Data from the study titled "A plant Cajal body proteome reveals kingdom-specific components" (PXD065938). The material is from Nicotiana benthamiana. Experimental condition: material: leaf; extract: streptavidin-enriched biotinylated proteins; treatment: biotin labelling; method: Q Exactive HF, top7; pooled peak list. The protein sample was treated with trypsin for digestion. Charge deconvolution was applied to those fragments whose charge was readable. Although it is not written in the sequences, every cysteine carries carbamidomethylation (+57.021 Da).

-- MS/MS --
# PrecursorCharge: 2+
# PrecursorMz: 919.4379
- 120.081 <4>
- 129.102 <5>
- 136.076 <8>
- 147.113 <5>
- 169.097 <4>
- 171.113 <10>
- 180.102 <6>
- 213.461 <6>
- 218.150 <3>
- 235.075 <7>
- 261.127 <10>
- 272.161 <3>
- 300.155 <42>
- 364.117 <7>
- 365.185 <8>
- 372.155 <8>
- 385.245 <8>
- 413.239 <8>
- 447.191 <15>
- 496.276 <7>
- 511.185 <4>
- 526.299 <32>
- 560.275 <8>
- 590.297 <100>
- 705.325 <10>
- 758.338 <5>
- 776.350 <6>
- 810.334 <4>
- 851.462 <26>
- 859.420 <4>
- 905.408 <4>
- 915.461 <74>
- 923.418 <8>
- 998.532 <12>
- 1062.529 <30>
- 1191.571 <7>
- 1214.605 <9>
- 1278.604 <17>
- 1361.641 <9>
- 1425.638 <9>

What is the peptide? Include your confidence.
LGEIM(+15.99)SEFPLDPQM(+15.99)AK
Reliability: firm, 99%

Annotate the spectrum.
120.081: imm(F)
129.102: y1-H2O
147.113: y1
171.113: b2
218.150: y2
235.075: int M(+15.99)S
261.127: int IM(+15.99)
272.161: a3
300.155: b3
364.117: int M(+15.99)SE
365.185: y3
385.245: a4
413.239: b4
447.191: int GEIM(+15.99)
496.276: b5-CH4SO
511.185: int M(+15.99)SEF
526.299: y5-CH4SO
560.275: b5
590.297: y5
705.325: y6
758.338: b7-H2O
776.350: b7
851.462: y8-CH4SO
859.420: b8-CH4SO
905.408: b8-H2O
915.461: y8
923.418: b8
998.532: y9-CH4SO
1062.529: y9
1191.571: y10
1214.605: y11-CH4SO
1278.604: y11
1361.641: y12-CH4SO
1425.638: y12

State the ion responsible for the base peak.
m/z 590.297, ion y5, the last 5 residues (PQMAK), charge 1+.